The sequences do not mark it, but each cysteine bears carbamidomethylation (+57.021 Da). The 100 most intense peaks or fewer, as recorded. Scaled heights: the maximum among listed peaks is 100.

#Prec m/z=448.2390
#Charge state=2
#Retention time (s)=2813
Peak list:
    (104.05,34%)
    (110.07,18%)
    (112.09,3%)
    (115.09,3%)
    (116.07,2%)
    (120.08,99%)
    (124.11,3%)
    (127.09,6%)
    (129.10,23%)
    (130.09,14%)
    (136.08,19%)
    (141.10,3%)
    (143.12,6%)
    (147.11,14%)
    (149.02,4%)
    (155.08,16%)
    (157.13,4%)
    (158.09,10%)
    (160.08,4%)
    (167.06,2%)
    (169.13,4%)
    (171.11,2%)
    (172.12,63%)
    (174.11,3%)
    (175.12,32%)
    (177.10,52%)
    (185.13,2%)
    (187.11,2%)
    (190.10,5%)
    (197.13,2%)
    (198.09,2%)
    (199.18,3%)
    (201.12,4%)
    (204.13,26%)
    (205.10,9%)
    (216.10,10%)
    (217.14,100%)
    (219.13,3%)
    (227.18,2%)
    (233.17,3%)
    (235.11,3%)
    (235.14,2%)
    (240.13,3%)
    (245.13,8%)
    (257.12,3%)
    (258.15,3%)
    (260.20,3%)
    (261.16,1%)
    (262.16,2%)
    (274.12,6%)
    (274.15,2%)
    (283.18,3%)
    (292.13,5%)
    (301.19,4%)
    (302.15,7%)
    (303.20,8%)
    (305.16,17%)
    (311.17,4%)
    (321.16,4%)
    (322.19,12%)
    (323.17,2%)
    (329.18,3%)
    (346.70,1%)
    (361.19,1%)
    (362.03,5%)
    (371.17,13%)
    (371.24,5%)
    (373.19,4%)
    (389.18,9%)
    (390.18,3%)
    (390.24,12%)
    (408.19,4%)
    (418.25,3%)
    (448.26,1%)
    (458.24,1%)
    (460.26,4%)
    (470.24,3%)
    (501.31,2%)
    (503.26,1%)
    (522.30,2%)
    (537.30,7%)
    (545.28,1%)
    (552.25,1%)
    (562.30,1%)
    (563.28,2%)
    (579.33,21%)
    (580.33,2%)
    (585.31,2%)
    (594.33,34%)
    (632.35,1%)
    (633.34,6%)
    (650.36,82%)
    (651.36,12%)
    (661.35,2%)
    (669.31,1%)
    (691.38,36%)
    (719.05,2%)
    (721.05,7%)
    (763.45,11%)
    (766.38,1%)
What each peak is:
mz,ion
120.08,imm F
129.10,y1-H2O
130.09,y1-NH3
147.11,y1
177.10,a2
187.11,y2-NH3
204.13,y2
205.10,b2
274.12,int(GFS-H2O)
274.15,a3
292.13,int(GFS)
302.15,b3
303.20,y3
389.18,int(PGFS)
390.24,y4
537.30,y5
594.33,y6
691.38,y7
Top hit: GFPGFSVGK (0.99)
Precursor error: +3.9 ppm
Cleavages seen: 7 of 8
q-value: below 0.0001
Protein match: Cyclohex-1-ene-1-carbonyl-CoA dehydrogenase (HMPREF9195_00088, A0AA87THK4)
Stretches of unproven order: G1-F2

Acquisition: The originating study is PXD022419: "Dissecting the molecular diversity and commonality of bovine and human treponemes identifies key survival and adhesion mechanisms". The sample: material: cell pellet. The peptides come from proteins digested with trypsin. What were the spectra measured on? Q Exactive.